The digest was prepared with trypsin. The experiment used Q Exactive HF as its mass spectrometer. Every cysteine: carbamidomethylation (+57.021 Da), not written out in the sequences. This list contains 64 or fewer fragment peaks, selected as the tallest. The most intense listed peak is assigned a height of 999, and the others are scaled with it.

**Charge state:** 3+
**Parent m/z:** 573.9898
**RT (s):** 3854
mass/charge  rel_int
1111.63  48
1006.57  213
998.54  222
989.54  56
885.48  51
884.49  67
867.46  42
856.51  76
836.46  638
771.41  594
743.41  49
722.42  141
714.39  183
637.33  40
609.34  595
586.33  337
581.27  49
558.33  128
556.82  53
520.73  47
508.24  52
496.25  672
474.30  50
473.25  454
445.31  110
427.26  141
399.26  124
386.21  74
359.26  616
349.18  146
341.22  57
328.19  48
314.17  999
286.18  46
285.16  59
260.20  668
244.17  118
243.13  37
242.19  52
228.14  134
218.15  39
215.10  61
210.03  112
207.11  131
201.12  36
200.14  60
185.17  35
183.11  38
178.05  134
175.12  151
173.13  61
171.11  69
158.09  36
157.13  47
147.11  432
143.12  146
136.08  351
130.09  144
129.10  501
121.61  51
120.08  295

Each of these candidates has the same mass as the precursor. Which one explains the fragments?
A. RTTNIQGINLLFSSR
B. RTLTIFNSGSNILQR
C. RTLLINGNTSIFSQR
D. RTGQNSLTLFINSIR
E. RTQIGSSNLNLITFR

A - RTTNIQGINLLFSSR. Looking at matched b and y ions, we get 15 for A, 1 for B, 1 for C, 2 for D and 2 for E.

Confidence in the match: confident, 99%
Explained peaks:
496.25  y4
836.46  y7
609.34  y5
771.41  b7
473.25  b4
586.33  b5
120.08  imm(F)
998.54  b9
1006.57  y9
714.39  b6
175.12  y1
143.12  int GI-CO
349.18  y3
722.42  y6
228.14  int NI
386.21  b7^2
171.11  int GI
884.49  b8
200.14  int NI-CO
285.16  b5-NH3^2
341.22  int INL
989.54  y9-NH3
743.41  a7
1111.63  b10
867.46  b8-NH3
158.09  y1-NH3